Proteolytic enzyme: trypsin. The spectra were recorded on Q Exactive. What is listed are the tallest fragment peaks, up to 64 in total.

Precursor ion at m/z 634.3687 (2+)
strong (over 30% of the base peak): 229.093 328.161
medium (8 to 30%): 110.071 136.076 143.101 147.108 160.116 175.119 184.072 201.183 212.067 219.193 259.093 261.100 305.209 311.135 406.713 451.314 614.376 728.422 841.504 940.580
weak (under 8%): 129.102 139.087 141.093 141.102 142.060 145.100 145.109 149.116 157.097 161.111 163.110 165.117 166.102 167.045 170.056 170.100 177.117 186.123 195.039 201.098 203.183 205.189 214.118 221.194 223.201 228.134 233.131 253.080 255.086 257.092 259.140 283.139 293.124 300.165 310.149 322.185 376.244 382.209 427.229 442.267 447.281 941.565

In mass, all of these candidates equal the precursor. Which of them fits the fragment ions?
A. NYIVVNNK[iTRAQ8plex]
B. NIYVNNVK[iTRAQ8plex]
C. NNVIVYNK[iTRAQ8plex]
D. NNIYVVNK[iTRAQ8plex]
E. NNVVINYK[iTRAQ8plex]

E = NNVVINYK[iTRAQ8plex]. b and y ions matched in the spectrum: 1 for A, 2 for B, 5 for C, 2 for D and 8 for E.

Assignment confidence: 0.99
Matched peaks:
229.093	b2
328.161	b3
451.314	y1
212.067	b2-NH3
728.422	y3
614.376	y2
841.504	y4
136.076	imm(Y)
311.135	b3-NH3
940.580	y5
201.098	a2
427.229	b4
300.165	a3
186.123	internal-NV-CO
310.149	b3-H2O
228.134	internal-IN
214.118	internal-NV